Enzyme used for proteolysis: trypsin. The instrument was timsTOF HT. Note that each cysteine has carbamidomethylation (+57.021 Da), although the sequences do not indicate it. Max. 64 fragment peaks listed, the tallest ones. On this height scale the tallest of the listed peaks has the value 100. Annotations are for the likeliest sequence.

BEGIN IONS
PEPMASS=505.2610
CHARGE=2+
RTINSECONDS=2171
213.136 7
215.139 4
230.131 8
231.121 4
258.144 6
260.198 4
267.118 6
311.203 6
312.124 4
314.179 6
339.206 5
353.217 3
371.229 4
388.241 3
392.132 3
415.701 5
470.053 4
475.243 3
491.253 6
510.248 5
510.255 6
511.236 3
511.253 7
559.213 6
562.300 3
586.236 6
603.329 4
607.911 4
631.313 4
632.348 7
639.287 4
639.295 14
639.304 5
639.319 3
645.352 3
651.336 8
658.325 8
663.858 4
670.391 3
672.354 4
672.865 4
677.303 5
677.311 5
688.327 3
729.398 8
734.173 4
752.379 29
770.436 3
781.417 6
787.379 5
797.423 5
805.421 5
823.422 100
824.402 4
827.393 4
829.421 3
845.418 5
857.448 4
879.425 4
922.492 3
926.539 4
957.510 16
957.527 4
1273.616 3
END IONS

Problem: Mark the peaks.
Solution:
y4: 510.255
y5: 639.295
y6: 752.379
y7: 823.422
y8: 922.492
b3: 258.144
b4: 371.229
y7-H2O: 805.421
b4-H2O: 353.217
b8-H2O: 845.418

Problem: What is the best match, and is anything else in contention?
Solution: SVALEFDTK
Estimated probability: 99%

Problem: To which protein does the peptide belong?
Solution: Carboxypeptidase regulatory-like domain-containing protein (NEF87_005053, A0ABY6HZG1), residues 264 to 272.

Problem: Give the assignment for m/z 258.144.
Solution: The peak at m/z 258.144 is assigned to b3, which represents the first 3 residues (SVA), charge 1+.

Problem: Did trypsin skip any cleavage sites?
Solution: Zero missed sites.

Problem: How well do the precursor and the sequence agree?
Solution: m/z calculated: 505.2637. Resulting error: -5.3 ppm.